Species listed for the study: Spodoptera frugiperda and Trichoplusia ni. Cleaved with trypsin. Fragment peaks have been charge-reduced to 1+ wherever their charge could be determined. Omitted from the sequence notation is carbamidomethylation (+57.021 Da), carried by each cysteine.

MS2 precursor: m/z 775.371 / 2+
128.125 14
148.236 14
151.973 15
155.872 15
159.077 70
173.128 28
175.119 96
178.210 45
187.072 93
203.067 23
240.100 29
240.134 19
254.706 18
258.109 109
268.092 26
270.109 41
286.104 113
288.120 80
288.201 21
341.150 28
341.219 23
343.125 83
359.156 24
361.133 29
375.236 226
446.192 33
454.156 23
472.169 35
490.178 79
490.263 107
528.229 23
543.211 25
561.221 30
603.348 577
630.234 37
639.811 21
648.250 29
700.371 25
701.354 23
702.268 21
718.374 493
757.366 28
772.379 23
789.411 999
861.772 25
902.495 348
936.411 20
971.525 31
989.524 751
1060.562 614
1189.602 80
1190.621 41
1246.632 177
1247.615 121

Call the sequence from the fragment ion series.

The uncharged mass of the precursor at m/z 775.371 (2+) is 1548.727 Da.

y fragments, read from the C-terminus, starting with one water and one proton (19.018):
y1 175.119: +156.101 = R
y2 288.201: +113.082 = L/I
y3 375.236: +87.035 = S
y4 490.263: +115.027 = D
y5 603.348: +113.085 = L/I
y6 718.374: +115.026 = possibly D
y7 789.411: +71.037 = A
y8 902.495: +113.084 = L/I
y9 989.524: +87.029 = S
y10 1060.562: +71.038 = A
y11 1189.602: +129.040 = E
y12 1246.632: +57.030 = G
Subtract the last y ion from the whole peptide (MH+): 303.10 = an unassigned stretch

b ions, from the N-terminus, starting at a proton (1.007):
b2 203.067: +202.060 = a gap that could be A + M, or D + S
b4 361.133: +158.066 = a gap that could be A + S, or G + T
b5 490.178: +129.045 = E
b6 561.221: +71.043 = A
b7 648.250: +87.029 = S

Given the precursor mass, the b ion at 203.067 and the y ion at 1246.632 break bonds that are 101.04 apart: T

The steps fix {202.060}TGEASLA{115.026}LDSLR, where a mass stands for residues that they leave open. I and L are not distinguished.

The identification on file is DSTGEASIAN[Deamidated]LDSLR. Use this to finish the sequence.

202.060 Da is DS, whose residues add up to 202.059.
115.026 Da is N[Deamidated], whose residues add up to 115.027.
Calculated mass 1548.727 Da; observed 1548.727 Da.

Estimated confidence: 99%
Annotated peaks: 159.077 is TG internal, 175.119 is y1, 187.072 is GE internal, 203.067 is b2, 240.100 is GEA-18 internal, 258.109 is GEA internal, 270.109 is TGE-18 internal, 286.104 is b3-18, 288.120 is TGE internal, 288.201 is y2, 343.125 is b4-18, 359.156 is TGEA internal, 361.133 is b4, 375.236 is y3, 472.169 is b5-18, 490.178 is b5, 490.263 is y4, 543.211 is b6-18, 561.221 is b6, 603.348 is y5, 630.234 is b7-18, 648.250 is b7, 700.371 is y6-18, 701.354 is y6-17, 718.374 is y6, 772.379 is y7-17, 789.411 is y7, 902.495 is y8, 971.525 is y9-18, 989.524 is y9, 1060.562 is y10, 1189.602 is y11, 1246.632 is y12